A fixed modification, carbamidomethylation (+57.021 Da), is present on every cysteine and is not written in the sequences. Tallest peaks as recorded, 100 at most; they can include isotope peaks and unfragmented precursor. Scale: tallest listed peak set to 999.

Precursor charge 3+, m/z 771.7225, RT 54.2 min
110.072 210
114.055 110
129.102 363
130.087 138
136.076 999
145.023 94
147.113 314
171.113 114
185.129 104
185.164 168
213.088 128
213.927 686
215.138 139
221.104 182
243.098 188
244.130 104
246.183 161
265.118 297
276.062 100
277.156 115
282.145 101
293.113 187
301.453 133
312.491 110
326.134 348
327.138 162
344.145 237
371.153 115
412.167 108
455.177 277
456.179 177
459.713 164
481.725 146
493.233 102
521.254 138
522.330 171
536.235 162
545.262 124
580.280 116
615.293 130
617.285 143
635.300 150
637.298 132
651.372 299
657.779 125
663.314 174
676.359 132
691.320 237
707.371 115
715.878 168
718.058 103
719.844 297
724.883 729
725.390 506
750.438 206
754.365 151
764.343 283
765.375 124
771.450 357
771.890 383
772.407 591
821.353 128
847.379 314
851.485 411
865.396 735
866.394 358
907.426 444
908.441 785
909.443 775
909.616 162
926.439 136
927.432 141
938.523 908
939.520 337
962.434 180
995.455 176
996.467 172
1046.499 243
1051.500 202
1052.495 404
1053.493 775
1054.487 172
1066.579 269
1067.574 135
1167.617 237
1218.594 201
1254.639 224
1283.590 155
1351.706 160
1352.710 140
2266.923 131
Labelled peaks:
129.10 → y(1)-H2O
130.09 → y(1)-NH3
136.08 → imm(Y)
147.11 → y(1)
244.13 → internal DK
246.18 → y(2)
265.12 → a(2)
277.16 → internal YL
282.15 → internal PPS
293.11 → b(2)
481.73 → b(8) 2+
521.25 → b(9)-H2O 2+
522.33 → y(4)
536.24 → b(4)
615.29 → b(11)-H2O 2+
617.29 → b(5)-H2O
635.30 → b(5)
651.37 → y(5)
676.36 → y(12) 2+
715.88 → y(13)-H2O 2+
724.88 → y(13) 2+
725.39 → y(13) 2+ iso1
750.44 → y(6)
764.34 → b(6)
847.38 → b(7)-H2O
851.49 → y(7)
865.40 → b(7)
866.39 → b(7) iso1
938.52 → y(8)
939.52 → y(8) iso1
962.43 → b(8)
1066.58 → y(9)
1067.57 → y(9) iso1
1167.62 → y(10)
1254.64 → y(11)
1351.71 → y(12)
1352.71 → y(12) iso1
Candidate: YEDKVETPPSTQSTVEYLVK
How sure: secure, 99%
Mods: none
Molecular formula: C103H161N23O37
Precursor error: +1.4 ppm
Intensity explained: 46%
Bond coverage: 16 of 19
Observed mass: 2312.146 Da
Residues the ladder does not order: Y1-E2, D3-K4, Y17-L18

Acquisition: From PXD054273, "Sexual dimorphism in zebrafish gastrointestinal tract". The material is from Danio rerio. Sample details: material: gastrointestinal tract. The protease used was trypsin. Acquired on Q Exactive HF with HCD.